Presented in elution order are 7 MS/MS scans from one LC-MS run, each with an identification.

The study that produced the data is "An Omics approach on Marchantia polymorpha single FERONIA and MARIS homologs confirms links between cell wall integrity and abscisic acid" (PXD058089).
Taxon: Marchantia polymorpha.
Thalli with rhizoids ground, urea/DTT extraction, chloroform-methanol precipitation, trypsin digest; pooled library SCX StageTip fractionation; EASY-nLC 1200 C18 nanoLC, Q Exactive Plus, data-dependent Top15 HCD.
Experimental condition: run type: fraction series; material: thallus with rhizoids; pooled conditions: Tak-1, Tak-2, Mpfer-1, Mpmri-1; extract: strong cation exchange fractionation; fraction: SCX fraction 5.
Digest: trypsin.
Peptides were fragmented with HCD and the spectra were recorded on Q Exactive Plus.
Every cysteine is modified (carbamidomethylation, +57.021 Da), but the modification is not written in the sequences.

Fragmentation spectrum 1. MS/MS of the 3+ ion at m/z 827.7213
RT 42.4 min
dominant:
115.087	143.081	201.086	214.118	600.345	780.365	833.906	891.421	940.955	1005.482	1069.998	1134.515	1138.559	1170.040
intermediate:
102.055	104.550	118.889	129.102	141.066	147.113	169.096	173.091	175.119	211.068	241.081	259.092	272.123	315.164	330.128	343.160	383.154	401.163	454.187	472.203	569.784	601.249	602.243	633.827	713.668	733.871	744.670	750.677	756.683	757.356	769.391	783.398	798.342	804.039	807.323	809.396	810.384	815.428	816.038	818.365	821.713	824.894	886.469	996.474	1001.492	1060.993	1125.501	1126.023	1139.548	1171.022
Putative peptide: AAAEEEVDEAAEKHDASQPQTVR
ID confidence: very high
Intensity explained: 85%; Bonds covered: 17 of 22; Order not shown by the fragments: A11-E12, S17-Q18, P19-V22
Peak annotations: 102.055 imm E | 115.087 a2 | 143.081 b2 | 173.091 int. AE-28 | 175.119 y1 | 201.086 int. AE | 214.118 b3 | 241.081 int. EE-18 | 259.092 int. EE | 272.123 int. AAE | 315.164 a4 | 330.128 int. AEE | 343.160 b4 | 401.163 int. AAEE | 454.187 b5-18 | 472.203 b5 | 569.784 y10^2 | 600.345 y5 | 601.249 b6 | 633.827 y11^2 | 733.871 y13^2 | 756.683 y20^3 | 769.391 y14^2 | 780.365 y21^3 | 798.342 b15^2 | 804.039 y22^3 | 815.428 y7 | 821.713 prec-18^3 | 824.894 y15-18^2 | 833.906 y15^2 | 886.469 y8 | 891.421 y16^2 | 940.955 y17^2 | 996.474 y18-18^2 | 1001.492 y9 | 1005.482 y18^2 | 1060.993 y19-18^2 | 1069.998 y19^2 | 1125.501 y20-18^2 | 1134.515 y20^2 | 1138.559 y10 | 1170.040 y21^2

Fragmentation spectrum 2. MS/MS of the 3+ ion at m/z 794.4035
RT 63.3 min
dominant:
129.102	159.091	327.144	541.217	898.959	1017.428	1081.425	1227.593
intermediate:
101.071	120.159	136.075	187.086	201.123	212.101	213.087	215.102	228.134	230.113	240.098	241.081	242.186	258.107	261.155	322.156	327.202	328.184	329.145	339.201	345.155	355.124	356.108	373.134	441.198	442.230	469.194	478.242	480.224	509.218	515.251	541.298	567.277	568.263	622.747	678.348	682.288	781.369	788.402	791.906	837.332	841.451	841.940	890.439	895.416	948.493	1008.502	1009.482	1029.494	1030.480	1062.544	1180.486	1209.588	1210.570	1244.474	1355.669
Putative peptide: QEDLVDVNLKPTPNATQEQNK
ID confidence: very high
Intensity explained: 48%; Bonds covered: 10 of 20; Order not shown by the fragments: Q1-E2, N8-L9, P11-T12, P13-Q19, N20-K21
Peak annotations: 101.071 a1 | 129.102 y1-18 | 230.113 a2 | 240.098 b2-18 | 241.081 b2-17 | 258.107 b2 | 261.155 y2 | 327.202 int. VNL | 328.184 int. DLV | 329.145 int. DVN | 355.124 b3-18 | 356.108 b3-17 | 373.134 b3 | 442.230 int. DVNL | 469.194 b4-17 | 515.251 y9^2 | 567.277 b5-18 | 568.263 b5-17 | 678.348 y12^2 | 781.369 b7-18 | 788.402 prec-18^3 | 791.906 y14^2 | 841.451 y15^2 | 890.439 y16-17^2 | 895.416 b8-18 | 898.959 y16^2 | 948.493 y17^2 | 1008.502 b9-18 | 1009.482 b9-17 | 1029.494 y9 | 1062.544 y19^2 | 1209.588 y11-18 | 1210.570 y11-17 | 1227.593 y11

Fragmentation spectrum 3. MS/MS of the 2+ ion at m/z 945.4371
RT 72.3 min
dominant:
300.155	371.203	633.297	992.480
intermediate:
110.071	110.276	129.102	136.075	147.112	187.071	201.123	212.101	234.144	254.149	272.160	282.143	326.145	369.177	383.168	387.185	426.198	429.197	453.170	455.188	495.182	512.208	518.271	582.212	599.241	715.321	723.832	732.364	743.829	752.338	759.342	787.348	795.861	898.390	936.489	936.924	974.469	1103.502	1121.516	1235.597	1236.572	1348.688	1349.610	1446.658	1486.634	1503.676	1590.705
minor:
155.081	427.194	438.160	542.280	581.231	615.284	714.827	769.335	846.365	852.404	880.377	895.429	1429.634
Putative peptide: (+42.01)-GSLSGPNNEPYVDFHSK
ID confidence: very high
Intensity explained: 82%; Bonds covered: 14 of 16; Order not shown by the fragments: G1-S2
Peak annotations: 110.071 imm H | 129.102 y1-18 | 136.075 imm Y | 147.112 y1 | 155.081 int. GP | 187.071 b2 | 201.123 int. SL | 212.101 int. PN | 234.144 y2 | 272.160 a3 | 282.143 b3-18 | 300.155 b3 | 326.145 int. PNN | 369.177 b4-18 | 371.203 y3 | 383.168 int. GPNN | 387.185 b4 | 426.198 b5-18 | 455.188 int. PNNE | 518.271 y4 | 615.284 y5-18 | 633.297 y5 | 714.827 y12-18^2 | 715.321 y12-17^2 | 723.832 y12^2 | 732.364 y6 | 743.829 y13-17^2 | 752.338 y13^2 | 759.342 int. PYVDFH | 787.348 y14-17^2 | 795.861 y14^2 | 852.404 y15^2 | 880.377 b9-18 | 895.429 y7 | 898.390 b9 | 936.924 prec-17^2 | 974.469 y8-18 | 992.480 y8 | 1103.502 y9-18 | 1121.516 y9 | 1349.610 y11 | 1429.634 y12-17 | 1446.658 y12 | 1503.676 y13 | 1590.705 y14

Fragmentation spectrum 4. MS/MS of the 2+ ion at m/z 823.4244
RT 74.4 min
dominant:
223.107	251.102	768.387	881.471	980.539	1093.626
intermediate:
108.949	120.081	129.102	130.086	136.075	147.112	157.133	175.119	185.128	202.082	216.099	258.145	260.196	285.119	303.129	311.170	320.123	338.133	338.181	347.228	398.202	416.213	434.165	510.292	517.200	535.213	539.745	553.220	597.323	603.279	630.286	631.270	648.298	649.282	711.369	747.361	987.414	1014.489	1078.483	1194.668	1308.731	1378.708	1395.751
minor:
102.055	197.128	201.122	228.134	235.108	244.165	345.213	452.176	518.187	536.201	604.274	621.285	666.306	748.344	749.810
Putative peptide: SYSNTIVLGNSYSIK
ID confidence: very high
Intensity explained: 78%; Bonds covered: 13 of 14; Order not shown by the fragments: S1-Y2
Peak annotations: 129.102 y1-18 | 130.086 y1-17 | 136.075 imm Y | 147.112 y1 | 201.122 int. SI | 202.082 int. SN | 216.099 int. NT | 223.107 a2 | 251.102 b2 | 260.196 y2 | 285.119 int. SNT-18 | 303.129 int. SNT | 320.123 b3-18 | 338.133 b3 | 347.228 y3 | 416.213 int. SNTI | 434.165 b4-18 | 452.176 b4 | 510.292 y4 | 535.213 b5-18 | 536.201 b5-17 | 553.220 b5 | 597.323 y5 | 648.298 b6-18 | 649.282 b6-17 | 666.306 b6 | 711.369 y6 | 747.361 b7-18 | 748.344 b7-17 | 768.387 y7 | 881.471 y8 | 980.539 y9 | 1093.626 y10 | 1194.668 y11 | 1378.708 y13-17 | 1395.751 y13

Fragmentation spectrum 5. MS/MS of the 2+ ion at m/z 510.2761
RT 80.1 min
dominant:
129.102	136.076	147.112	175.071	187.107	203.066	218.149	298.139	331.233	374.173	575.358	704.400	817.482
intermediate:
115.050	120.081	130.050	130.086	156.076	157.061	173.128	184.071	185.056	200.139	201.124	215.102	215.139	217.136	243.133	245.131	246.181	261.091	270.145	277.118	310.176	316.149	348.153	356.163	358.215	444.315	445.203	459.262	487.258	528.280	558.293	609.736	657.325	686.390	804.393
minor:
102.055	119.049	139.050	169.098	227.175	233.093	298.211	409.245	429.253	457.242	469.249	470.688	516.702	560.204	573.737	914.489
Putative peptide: DSLEMLLAK
ID confidence: very high
Intensity explained: 68%; Bonds covered: 7 of 8; Order not shown by the fragments: D1-S2
Peak annotations: 102.055 imm E | 129.102 y1-18 | 130.086 y1-17 | 147.112 y1 | 175.071 a2 | 185.056 b2-18 | 200.139 y2-18 | 201.124 y2-17 | 203.066 b2 | 215.139 int. LE-28 | 217.136 int. ML-28 | 218.149 y2 | 227.175 int. LL | 233.093 int. EM-28 | 243.133 int. LE | 245.131 int. ML | 261.091 int. EM | 298.139 b3-18 | 298.211 int. LLA | 316.149 b3 | 331.233 y3 | 356.163 int. LEM-18 | 358.215 int. MLL | 374.173 int. LEM | 409.245 y7^2 | 429.253 int. MLLA | 444.315 y4 | 487.258 int. LEML | 575.358 y5 | 686.390 y6-18 | 704.400 y6 | 817.482 y7

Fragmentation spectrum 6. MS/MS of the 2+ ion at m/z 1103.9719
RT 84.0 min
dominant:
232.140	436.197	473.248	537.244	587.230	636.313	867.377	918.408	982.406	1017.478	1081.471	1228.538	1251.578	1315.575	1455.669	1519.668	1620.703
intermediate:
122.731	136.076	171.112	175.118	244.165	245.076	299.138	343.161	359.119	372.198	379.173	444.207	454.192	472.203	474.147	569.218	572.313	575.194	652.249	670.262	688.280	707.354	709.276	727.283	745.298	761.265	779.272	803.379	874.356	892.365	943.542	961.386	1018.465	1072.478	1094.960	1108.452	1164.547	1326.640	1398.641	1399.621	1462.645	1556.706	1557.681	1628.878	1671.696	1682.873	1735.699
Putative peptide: LGGDEDTGFSFVDCAVTGM(+15.99)GR
ID confidence: very high
Intensity explained: 84%; Bonds covered: 18 of 20; Order not shown by the fragments: L1-G2, G3-D4
Peak annotations: 171.112 b2 | 175.118 y1 | 232.140 y2 | 245.076 int. DE | 343.161 b4 | 359.119 int. GGDE | 372.198 y4-64 | 379.173 y3 | 436.197 y4 | 444.207 a5 | 454.192 b5-18 | 472.203 b5 | 473.248 y5-64 | 537.244 y5 | 569.218 b6-18 | 572.313 y6-64 | 587.230 b6 | 636.313 y6 | 670.262 b7-18 | 688.280 b7 | 707.354 y7 | 727.283 b8-18 | 745.298 b8 | 803.379 y8-64 | 867.377 y8 | 874.356 b9-18 | 892.365 b9 | 918.408 y9-64 | 961.386 b10-18 | 982.406 y9 | 1017.478 y10-64 | 1081.471 y10 | 1094.960 prec-18^2 | 1108.452 b11-18 | 1164.547 y11-64 | 1228.538 y11 | 1251.578 y12-64 | 1315.575 y12 | 1398.641 y13-64 | 1455.669 y14-64 | 1462.645 y13 | 1519.668 y14 | 1556.706 y15-64 | 1620.703 y15

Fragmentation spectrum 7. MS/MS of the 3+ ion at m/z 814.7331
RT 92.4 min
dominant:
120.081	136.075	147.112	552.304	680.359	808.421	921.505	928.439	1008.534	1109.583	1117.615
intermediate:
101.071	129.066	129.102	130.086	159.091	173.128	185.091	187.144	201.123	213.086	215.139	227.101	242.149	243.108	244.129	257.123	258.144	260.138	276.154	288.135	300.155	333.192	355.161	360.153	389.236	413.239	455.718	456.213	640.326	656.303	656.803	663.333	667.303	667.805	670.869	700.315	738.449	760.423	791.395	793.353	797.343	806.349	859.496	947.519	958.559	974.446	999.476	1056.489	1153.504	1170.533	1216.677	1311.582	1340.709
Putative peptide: DPFPEQTLAGNYTSLQQYLEK
ID confidence: very high
Intensity explained: 68%; Bonds covered: 15 of 20; Order not shown by the fragments: D1-P2, P4-L8
Peak annotations: 101.071 imm Q | 120.081 imm F | 129.066 int. AG | 129.102 y1-18 | 130.086 y1-17 | 136.075 imm Y | 147.112 y1 | 173.128 int. SL-28 | 185.091 a2 | 187.144 int. TL-28 | 201.123 int. SL | 213.086 b2 | 215.139 int. TL | 227.101 int. PE | 242.149 int. LQ | 243.108 int. AGN | 257.123 int. QQ | 258.144 y2-18 | 276.154 y2 | 355.161 int. PEQ | 360.153 b3 | 389.236 y3 | 552.304 y4 | 640.326 int. PEQTLA | 663.333 y5-17 | 680.359 y5 | 791.395 y6-17 | 797.343 b7-18 | 808.421 y6 | 921.505 y7 | 928.439 b8 | 999.476 b9 | 1008.534 y8 | 1056.489 b10 | 1109.583 y9 | 1153.504 b11-17 | 1170.533 b11